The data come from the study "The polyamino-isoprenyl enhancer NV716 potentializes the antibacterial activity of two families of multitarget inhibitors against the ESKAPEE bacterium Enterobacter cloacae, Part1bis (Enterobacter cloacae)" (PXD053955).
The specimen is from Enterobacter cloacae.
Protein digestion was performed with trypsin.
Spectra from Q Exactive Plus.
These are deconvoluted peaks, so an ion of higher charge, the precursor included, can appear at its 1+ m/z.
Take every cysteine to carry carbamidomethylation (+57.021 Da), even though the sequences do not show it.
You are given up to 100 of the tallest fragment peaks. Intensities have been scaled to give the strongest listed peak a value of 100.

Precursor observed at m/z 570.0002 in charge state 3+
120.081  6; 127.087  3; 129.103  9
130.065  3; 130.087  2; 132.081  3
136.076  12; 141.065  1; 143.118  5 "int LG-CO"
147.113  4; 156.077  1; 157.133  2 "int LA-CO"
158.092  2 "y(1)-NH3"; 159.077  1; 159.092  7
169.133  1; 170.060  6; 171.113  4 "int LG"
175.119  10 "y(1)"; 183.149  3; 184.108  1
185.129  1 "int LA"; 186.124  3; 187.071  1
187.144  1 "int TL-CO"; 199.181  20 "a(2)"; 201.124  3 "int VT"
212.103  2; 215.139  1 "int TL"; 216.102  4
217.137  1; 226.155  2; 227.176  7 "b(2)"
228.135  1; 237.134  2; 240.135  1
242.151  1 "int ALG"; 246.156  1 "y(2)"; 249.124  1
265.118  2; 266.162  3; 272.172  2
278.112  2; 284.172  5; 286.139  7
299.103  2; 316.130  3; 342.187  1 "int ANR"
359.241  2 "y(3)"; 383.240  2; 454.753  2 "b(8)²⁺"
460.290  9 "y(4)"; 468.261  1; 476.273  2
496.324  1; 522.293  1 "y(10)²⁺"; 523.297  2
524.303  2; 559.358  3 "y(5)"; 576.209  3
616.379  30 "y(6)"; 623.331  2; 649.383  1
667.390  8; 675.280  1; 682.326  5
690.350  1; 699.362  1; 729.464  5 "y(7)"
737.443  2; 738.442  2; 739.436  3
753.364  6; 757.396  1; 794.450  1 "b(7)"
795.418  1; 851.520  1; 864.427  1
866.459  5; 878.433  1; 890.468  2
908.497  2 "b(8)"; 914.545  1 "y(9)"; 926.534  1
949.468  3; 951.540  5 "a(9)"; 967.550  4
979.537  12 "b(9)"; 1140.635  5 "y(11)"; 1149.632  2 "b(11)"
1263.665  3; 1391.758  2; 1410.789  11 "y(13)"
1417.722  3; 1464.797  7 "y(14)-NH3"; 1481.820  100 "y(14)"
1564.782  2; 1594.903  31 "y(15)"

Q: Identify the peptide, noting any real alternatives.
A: LLANRPENALGVTLAR
Confidence in the match: firm
Other contenders: none close

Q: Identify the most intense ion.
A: m/z 1481.820: y(14), the last 14 residues (ANRPENALGVTLAR), charge 1+.

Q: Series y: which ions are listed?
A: y1, y2, y3, y4, y5, y6, y7, y9, y10, y11, y13, y14 and y15.

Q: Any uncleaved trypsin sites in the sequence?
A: None present.